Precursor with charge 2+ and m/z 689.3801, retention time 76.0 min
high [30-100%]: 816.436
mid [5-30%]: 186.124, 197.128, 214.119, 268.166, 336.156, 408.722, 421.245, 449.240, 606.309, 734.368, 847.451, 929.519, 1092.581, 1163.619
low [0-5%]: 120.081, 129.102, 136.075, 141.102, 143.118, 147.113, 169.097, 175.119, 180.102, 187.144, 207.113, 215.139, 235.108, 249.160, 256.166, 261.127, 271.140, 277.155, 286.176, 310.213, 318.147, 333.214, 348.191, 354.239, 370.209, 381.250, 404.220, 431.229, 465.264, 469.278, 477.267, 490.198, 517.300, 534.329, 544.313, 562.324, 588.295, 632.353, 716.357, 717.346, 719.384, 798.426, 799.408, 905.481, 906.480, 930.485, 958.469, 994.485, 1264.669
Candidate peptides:
* ITAYLPSGGPFVR (near certain, 99%)
Modified residues: none | Molecular formula: C65H100N16O17 | Theoretical neutral mass: 1376.7452 Da | Cleavages seen: 8 of 12 | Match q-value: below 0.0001 | Protein match: Biotin carboxylase (KIW84_070615, A0A9D4VGS8) | Protein positions: 427-439 | Taxon: Pisum sativum | Precursor neutral mass: 1376.746 Da | Stretches of unproven order: G8-V12
Peaks accounted for: immonium F = 120.081; immonium Y = 136.075; y_1 = 175.119; a_2 = 187.144; b_2-H2O = 197.128; internal AY-CO = 207.113; b_2 = 215.139; internal AY = 235.108; internal YL-CO = 249.160; b_3-H2O = 268.166; internal YL = 277.155; b_3 = 286.176; internal TAY-H2O = 318.147; internal TAY = 336.156; internal AYL = 348.191; y_8++ = 408.722; a_4 = 421.245; b_4-H2O = 431.229; b_4 = 449.240; y_9++ = 465.264; a_5 = 534.329; b_5-H2O = 544.313; b_5 = 562.324; y_6 = 632.353; y_7 = 719.384; y_8-H2O = 798.426; y_8-NH3 = 799.408; y_8 = 816.436; y_9 = 929.519; y_10 = 1092.581; y_11 = 1163.619; y_12 = 1264.669
Further peaks fit a co-eluting peptide: NVGVVLM[+15.9949]GDGLM[+15.9949]IQEGSSVK, charge 3, m/z 689.02; its peaks: y_1 = 147.113; b_2 = 214.119; b_3 = 271.140; y_3 = 333.214; b_4 = 370.209; b_5 = 469.278; y_5 = 477.267; y_6 = 606.309; y_7 = 734.368; y_8 = 847.451; b_10 = 958.469; y_9 = 994.485

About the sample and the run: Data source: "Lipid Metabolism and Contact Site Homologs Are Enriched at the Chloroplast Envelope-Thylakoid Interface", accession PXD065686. Species sampled: Lathyrus oleraceus. Digestion enzyme: trypsin. Mass spectrometer: Orbitrap Eclipse.